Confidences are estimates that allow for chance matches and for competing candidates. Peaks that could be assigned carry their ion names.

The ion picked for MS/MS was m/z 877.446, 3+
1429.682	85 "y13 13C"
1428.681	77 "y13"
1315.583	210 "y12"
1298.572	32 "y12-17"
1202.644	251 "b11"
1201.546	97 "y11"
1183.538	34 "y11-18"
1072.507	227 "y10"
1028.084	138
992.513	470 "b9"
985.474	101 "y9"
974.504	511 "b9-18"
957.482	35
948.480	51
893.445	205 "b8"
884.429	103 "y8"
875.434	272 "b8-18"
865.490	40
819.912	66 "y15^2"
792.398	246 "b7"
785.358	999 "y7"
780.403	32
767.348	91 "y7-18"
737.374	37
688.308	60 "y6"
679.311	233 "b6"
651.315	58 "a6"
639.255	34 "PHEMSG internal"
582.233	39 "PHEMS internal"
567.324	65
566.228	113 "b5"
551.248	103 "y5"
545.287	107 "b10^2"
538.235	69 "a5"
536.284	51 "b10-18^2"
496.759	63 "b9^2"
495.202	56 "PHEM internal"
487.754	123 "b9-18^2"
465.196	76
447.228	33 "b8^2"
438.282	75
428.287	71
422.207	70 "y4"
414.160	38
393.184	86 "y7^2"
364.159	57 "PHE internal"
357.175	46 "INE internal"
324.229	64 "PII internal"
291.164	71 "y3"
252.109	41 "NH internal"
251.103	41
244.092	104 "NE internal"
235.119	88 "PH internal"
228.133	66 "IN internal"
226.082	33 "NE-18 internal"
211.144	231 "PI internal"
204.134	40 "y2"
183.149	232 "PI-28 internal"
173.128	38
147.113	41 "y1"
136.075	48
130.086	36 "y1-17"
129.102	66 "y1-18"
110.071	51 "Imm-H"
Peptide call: DAQNHLITVPIINESTVPHEMSGK, 98%
Mods: none
Theoretical neutral mass: 2629.3170 Da
Share of listed intensity explained: 89%
Bonds covered: 19 of 23
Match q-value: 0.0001

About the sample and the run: Enzyme used for proteolysis: trypsin. The instrument in this experiment was Orbitrap Exploris 480; ions were fragmented by HCD.